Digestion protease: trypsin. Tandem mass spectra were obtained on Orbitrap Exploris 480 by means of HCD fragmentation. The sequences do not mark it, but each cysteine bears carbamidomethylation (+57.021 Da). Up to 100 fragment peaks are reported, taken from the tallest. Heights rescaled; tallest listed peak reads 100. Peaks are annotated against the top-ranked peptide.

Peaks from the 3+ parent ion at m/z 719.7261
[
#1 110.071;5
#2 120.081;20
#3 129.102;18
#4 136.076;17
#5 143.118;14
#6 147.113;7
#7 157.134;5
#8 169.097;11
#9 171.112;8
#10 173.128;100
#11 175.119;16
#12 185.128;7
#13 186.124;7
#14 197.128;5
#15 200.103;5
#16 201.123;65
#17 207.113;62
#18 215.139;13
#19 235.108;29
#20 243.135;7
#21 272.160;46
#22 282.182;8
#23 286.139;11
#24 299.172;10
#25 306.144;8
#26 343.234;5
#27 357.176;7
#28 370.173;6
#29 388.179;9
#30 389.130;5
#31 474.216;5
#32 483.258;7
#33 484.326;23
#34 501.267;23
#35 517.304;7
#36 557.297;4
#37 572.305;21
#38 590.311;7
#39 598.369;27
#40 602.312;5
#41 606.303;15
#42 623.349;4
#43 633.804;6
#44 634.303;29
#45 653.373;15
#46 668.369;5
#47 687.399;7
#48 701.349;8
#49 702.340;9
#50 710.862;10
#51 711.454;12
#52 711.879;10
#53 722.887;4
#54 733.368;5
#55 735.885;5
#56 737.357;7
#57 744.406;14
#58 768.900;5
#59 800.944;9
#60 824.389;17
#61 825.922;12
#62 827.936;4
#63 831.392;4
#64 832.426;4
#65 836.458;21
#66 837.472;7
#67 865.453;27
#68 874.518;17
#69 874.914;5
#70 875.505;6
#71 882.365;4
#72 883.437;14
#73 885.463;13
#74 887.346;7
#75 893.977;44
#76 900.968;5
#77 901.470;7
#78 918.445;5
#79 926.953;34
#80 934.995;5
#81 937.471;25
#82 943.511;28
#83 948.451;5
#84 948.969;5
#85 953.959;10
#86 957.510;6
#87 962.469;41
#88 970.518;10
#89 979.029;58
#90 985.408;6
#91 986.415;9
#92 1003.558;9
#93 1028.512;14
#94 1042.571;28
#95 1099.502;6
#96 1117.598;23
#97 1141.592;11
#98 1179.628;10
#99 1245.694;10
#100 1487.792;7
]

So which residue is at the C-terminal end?
It is arginine (R).

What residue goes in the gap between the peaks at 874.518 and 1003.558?
A residue mass of 129.043, that of glutamate (E), matches the observed gap of 129.040.

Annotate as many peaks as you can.
y1: 175.12
y4: 484.33
y5: 598.37
y6: 711.45
y7: 874.52
y8: 1003.56
y9: 1117.60
y10: 1245.69
y10^2: 623.35
y12: 1487.79
y12^2: 744.41
y13^2: 800.94
y14^2: 836.46
y15^2: 893.98
y16^2: 943.51
y17^2: 979.03
b2: 201.12
b3: 272.16
b6: 557.30
y12-NH3^2: 735.89
y15-NH3^2: 885.46
y16-NH3^2: 935.00
y17-NH3^2: 970.52
a2: 173.13
internal AV-CO: 143.12
internal LA-CO: 157.13
internal AV: 171.11
internal LA: 185.13
internal PV: 197.13
internal AVD: 286.14
internal AIN: 299.17
internal AVDA: 357.18
imm(Y): 136.08

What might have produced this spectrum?
* SLAVDAINQKNEYINPVIR: very high, 99%
Likely interfering peptide: SFASDNNSGVHPLVMEALNR [z=3] - b2 235.11, b3 306.14, y6 733.37, y9 1042.57, y10 1179.63